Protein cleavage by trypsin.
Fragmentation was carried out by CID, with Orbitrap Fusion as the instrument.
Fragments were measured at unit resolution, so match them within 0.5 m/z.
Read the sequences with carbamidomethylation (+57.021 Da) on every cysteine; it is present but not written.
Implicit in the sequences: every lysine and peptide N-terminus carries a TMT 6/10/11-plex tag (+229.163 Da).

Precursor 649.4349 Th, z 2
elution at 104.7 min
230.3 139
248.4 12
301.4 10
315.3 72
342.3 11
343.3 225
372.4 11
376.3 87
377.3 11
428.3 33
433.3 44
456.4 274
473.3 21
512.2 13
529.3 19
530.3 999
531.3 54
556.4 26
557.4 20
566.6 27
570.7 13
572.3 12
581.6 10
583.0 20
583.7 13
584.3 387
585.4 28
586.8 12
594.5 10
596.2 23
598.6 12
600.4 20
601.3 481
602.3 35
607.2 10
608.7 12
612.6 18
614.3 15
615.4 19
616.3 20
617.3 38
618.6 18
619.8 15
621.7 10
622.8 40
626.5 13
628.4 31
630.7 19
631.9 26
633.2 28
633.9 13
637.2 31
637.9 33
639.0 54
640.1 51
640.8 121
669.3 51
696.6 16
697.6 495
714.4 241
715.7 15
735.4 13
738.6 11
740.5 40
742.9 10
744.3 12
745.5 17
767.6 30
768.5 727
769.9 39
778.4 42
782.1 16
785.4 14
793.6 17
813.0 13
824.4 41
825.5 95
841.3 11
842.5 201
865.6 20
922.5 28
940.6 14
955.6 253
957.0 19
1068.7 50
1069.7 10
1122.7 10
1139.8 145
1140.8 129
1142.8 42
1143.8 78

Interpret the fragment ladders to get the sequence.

For the precursor at m/z 649.4349 in charge state 2+, the neutral mass is 1296.855 Da.

y ladder, read from the C-terminal end, beginning with water plus a proton (19.018):
y1 376.3: +357.3 = K(+229.16)
y2 433.3: +57.0 = G
y3 530.3: +97.0 = P
y4 601.3: +71.0 = A
y5 714.4: +113.1 = L/I
y6 842.5: +128.1 = Q
y7 955.6: +113.1 = L/I
Remaining mass between the last y ion and MH+: 342.3 = L/I with the terminal +229.16

b ladder, read from the N-terminal end, beginning with a proton (1.007):
b1 343.3: +342.3 = L/I with the terminal +229.16
b2 456.4: +113.1 = L/I
b3 584.3: +127.9 = Q
b4 697.6: +113.3 = L/I
b5 768.5: +70.9 = A
b7 922.5: +154.0 = a gap consistent with G + P
Last b ion to MH+ minus water: 357.4 = K(+229.16)

Result: LLQLAPGK, 1296.854 Da (calculated). These steps cannot tell L from I.

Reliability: 99%
Matched peaks: {"530.3": "y3", "768.5": "b5", "697.6": "b4", "601.3": "y4", "584.3": "b3", "456.4": "b2", "955.6": "y7", "714.4": "y5", "343.3": "b1", "842.5": "y6", "825.5": "y6-NH3", "376.3": "y1", "315.3": "a1", "531.3": "y3 isotope", "433.3": "y2", "740.5": "a5", "602.3": "y4 isotope", "428.3": "a2", "585.4": "b3 isotope", "922.5": "b7", "556.4": "a3", "377.3": "y1 isotope"}